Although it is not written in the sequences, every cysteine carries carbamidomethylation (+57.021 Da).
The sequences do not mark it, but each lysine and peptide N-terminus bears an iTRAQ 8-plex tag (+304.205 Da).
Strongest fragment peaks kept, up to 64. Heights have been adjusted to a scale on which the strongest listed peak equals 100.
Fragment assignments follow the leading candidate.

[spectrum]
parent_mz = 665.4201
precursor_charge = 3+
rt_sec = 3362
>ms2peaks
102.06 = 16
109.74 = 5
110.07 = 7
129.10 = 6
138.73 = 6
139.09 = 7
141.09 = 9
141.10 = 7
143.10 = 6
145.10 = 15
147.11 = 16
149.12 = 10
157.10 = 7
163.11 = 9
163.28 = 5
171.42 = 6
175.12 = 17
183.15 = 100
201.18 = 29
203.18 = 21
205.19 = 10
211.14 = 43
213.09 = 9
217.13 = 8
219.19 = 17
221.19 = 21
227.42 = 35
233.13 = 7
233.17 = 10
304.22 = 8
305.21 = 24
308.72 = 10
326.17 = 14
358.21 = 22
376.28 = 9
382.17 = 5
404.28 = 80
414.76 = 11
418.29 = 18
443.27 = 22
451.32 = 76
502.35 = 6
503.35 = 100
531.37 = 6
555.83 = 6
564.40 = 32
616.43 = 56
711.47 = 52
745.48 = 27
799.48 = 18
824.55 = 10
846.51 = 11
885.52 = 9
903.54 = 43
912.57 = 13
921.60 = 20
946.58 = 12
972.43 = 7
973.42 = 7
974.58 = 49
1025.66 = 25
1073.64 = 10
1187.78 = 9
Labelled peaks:
| m/z | ion |
|---|---|
| 102.06 | imm(E) |
| 183.15 | int(PI-CO) |
| 211.14 | int(PI) |
| 305.21 | tag ion |
| 376.28 | a1 |
| 404.28 | b1 |
| 451.32 | y1 |
| 503.35 | b2 |
| 564.40 | y2 |
| 616.43 | b3 |
| 711.47 | y3 |
| 745.48 | b4 |
| 824.55 | y4 |
| 885.52 | b6-H2O |
| 903.54 | b6 |
| 921.60 | y5 |
| 946.58 | a7 |
| 974.58 | b7 |
| 1073.64 | b8 |
Suggested sequence: VVIETGAVPIFIK, 99%
Formula: C81[13C]14H160N20[15N]2O23
Monoisotopic mass: 1993.2437 Da
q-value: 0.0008
Order not fixed by the main ion series: T5-G6

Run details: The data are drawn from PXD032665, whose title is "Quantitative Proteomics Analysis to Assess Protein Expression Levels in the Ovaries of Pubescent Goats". Taxonomy: Capra hircus. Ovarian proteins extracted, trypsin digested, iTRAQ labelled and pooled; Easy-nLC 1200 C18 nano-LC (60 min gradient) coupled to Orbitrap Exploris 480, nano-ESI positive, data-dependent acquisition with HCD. Proteins were subjected to digestion with trypsin.